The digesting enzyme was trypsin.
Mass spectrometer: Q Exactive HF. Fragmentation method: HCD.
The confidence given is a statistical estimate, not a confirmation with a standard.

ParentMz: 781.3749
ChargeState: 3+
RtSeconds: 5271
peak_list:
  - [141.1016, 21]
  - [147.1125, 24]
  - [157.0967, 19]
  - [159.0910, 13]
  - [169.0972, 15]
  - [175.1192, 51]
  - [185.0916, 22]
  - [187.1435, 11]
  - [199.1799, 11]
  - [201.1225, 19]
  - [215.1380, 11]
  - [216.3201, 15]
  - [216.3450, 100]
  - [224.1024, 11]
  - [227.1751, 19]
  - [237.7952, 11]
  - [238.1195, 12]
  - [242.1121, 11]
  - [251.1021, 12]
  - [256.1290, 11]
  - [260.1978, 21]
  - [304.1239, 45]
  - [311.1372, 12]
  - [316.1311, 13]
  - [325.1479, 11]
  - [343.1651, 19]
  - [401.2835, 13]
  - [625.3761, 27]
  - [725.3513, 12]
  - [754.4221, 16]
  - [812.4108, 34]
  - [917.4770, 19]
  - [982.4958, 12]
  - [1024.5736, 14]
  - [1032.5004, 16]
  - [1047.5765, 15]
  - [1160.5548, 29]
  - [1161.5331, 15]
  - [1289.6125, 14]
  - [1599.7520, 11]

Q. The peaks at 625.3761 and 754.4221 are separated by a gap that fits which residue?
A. The step is 129.0460; glutamate (E) has residue mass 129.0426 and matches it.

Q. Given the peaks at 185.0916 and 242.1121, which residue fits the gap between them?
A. Observed difference: 57.0205. Matching residue: glycine (G). Residue mass: 57.0215.

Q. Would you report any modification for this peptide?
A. No reportable modification.

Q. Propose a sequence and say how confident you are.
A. SPGTWTIYFEGADYESHLLR, 99%

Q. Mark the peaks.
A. y1 +R = 175.1192 | y3 +LL = 401.2835 | y5 +SH = 625.3761 | y6 +E = 754.4221 | y7 +Y = 917.4770 | y8 +D = 1032.5004 | y10 +GA = 1160.5548 | y11 +E = 1289.6125 | y13 +YF = 1599.7520 | b2 +SP = 185.0916 | b3 +G = 242.1121 | b4 +T = 343.1651 | b3-H2O = 224.1024 | b4-H2O = 325.1479 | b7-H2O = 725.3513 | a2 = 157.0967 | internal PGT-H2O = 238.1195 | internal PGT = 256.1290 | Imm-W = 159.0910

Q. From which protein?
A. Afadin (AFDN, A0A3Q1M9W3), residues 966 to 985.

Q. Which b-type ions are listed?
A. b2, b3 and b4.